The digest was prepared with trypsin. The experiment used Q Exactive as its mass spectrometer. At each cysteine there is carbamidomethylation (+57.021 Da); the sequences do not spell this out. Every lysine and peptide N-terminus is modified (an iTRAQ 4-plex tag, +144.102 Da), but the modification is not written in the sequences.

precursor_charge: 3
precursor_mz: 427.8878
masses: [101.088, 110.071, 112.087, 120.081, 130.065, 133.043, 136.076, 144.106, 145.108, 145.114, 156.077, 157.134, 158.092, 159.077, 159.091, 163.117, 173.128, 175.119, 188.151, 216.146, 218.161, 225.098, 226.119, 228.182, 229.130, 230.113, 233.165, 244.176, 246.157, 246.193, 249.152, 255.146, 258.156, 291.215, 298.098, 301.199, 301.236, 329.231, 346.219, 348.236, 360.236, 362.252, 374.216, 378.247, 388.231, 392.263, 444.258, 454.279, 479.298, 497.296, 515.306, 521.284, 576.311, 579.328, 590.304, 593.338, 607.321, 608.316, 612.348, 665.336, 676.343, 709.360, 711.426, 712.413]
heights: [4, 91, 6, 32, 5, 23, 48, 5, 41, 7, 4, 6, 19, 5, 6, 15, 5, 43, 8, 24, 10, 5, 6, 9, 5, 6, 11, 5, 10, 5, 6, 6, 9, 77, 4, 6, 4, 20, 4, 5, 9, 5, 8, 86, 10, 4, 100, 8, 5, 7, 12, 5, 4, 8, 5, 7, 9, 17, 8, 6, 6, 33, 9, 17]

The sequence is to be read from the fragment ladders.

The precursor appears at m/z 427.8878 with charge 3+; its neutral mass is 1280.642 Da.

The y ladder begins at 19.018 (water plus a proton) and is read from the C-terminus:
y1 291.215: +272.197 = K(+144.10)
y2 378.247: +87.032 = S
y3 515.306: +137.059 = H
Last y ion to MH+: 766.34 = an open gap

The b ladder begins at 1.007 (a proton) and is read from the N-terminus:
b1 216.146: +215.139 = A with the terminal +144.10
b2 329.231: +113.085 = L/I
b3 444.258: +115.027 = D
b4 607.321: +163.063 = Y

b 607.321 plus y 515.306 differs from the neutral mass plus two protons by 160.03 = C(+57.02)

The peptide matched here is ALDYCHSK; its mass is calculated as 1280.643 Da. The mass differences alone cannot distinguish L from I.

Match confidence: 99%
Assigned peaks: 291.215 y1, 378.247 y2, 515.306 y3, 258.156 y3²⁺, 216.146 b1, 329.231 b2, 444.258 b3, 607.321 b4, 360.236 y2-H2O, 497.296 y3-H2O, 249.152 y3-H2O²⁺, 188.151 a1, 301.236 a2, 579.328 a4, 225.098 int(HS), 298.098 int(CH), 110.071 immonium H, 133.043 immonium C(cam), 136.076 immonium Y, 145.108 tag ion